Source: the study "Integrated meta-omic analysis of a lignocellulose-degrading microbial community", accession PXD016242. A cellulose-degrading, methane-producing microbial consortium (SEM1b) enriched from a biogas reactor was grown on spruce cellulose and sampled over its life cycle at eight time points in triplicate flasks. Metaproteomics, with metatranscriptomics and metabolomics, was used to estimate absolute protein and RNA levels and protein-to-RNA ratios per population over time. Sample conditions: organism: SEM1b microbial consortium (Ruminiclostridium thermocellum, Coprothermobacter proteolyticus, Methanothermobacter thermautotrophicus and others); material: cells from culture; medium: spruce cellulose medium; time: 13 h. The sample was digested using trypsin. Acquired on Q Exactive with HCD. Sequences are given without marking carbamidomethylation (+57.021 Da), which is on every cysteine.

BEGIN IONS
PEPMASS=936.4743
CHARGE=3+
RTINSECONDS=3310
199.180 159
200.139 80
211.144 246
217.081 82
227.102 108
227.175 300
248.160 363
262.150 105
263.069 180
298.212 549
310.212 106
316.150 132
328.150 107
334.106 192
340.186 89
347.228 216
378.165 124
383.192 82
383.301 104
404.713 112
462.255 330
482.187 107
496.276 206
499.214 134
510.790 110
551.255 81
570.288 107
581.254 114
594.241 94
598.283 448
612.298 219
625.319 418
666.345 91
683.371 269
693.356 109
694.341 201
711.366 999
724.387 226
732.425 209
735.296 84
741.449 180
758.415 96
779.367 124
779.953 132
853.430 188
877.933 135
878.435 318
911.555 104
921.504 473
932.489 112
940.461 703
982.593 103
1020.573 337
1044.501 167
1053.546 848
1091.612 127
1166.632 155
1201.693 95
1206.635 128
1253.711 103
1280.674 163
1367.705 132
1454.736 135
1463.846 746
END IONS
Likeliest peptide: no reliable match